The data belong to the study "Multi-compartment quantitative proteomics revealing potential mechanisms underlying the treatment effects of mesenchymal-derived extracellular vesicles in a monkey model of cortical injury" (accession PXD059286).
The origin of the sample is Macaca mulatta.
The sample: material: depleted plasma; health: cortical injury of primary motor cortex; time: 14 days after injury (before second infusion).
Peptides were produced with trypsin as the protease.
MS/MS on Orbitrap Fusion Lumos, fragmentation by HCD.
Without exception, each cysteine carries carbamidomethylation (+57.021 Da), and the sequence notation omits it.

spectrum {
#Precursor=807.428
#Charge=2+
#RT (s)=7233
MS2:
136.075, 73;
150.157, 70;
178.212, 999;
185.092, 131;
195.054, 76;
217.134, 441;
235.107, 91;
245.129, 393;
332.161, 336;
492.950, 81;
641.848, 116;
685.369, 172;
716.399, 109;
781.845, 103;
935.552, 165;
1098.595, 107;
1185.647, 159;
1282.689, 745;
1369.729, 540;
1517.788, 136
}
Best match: PFSPSYYWIGIRK
P(correct): 0.90
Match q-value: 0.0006; Neutral mass: 1612.841 Da; Termini: one end was not made by the enzyme; Order not shown by the fragments: P1-F2, Y7-K13
Annotation:
imm. Y 136.08
int. SP 185.09
a2 217.13
int. FS 235.11
b2 245.13
b3 332.16
y10^2 641.85
y11^2 685.37
y7 935.55
y8 1098.60
y9 1185.65
y10 1282.69
y11 1369.73